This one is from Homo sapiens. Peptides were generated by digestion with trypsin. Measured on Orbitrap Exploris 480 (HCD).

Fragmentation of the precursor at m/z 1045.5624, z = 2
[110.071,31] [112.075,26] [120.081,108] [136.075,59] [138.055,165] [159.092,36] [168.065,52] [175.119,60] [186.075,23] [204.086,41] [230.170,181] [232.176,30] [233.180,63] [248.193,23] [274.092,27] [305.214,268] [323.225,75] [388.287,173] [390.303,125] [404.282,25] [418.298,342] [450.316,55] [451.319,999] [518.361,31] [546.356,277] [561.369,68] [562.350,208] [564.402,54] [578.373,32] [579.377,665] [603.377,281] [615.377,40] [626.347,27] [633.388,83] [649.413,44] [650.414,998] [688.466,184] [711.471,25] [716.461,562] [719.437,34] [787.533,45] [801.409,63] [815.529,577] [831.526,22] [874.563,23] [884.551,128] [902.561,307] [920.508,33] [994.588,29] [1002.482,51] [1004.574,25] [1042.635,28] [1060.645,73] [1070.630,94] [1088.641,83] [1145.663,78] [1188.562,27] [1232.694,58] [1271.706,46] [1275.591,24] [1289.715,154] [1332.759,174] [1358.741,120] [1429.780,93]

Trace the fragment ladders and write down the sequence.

The precursor m/z of 1045.5624 at charge 2+ translates to a neutral mass of 2089.110 Da.

y series, read from the C-terminus, beginning at water plus a proton (19.018):
y1 451.319: +432.301 = K(+304.21)
y2 579.377: +128.058 = Q
y3 650.414: +71.037 = A
y4 801.409: +150.995 = C(+47.98)
y? 1002.482: +201.073 = a gap that may be N + S (this step gives no order)
y? 1188.562: +186.080 = W
y? 1275.591: +87.029 = S
From the last y ion up to MH+: 814.53 = a gap, not read here

b series read N-terminus first; origin at a proton (1.007):
b1 418.298: +417.291 = L/I with the terminal +304.21
b2 546.356: +128.058 = Q
b3 603.377: +57.021 = G
b4 716.461: +113.084 = L/I
b5 815.529: +99.068 = V
b6 902.561: +87.032 = S
b7 1088.641: +186.080 = W
b8 1145.663: +57.022 = G
b9 1232.694: +87.031 = S
b10 1289.715: +57.021 = G

Assigned peptide (+304.21)-LQGIVSWGSGC(+47.98)AQK(+304.21), theoretical mass 2089.112 Da. Caveat: nothing in these steps tells L from I.

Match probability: 0.90
Fragment ions:
  159.092 Imm-W
  305.214 whole tag
  390.303 a1
  418.298 b1
  451.319 y1
  518.361 a2
  546.356 b2
  561.369 y2-18
  562.350 y2-17
  579.377 y2
  603.377 b3
  633.388 y3-17
  650.414 y3
  688.466 a4
  716.461 b4
  787.533 a5
  801.409 y4
  815.529 b5
  874.563 a6
  884.551 b6-18
  902.561 b6
  1002.482 y7
  1060.645 a7
  1070.630 b7-18
  1088.641 b7
  1145.663 b8
  1188.562 y8
  1232.694 b9
  1271.706 b10-18
  1275.591 y9
  1289.715 b10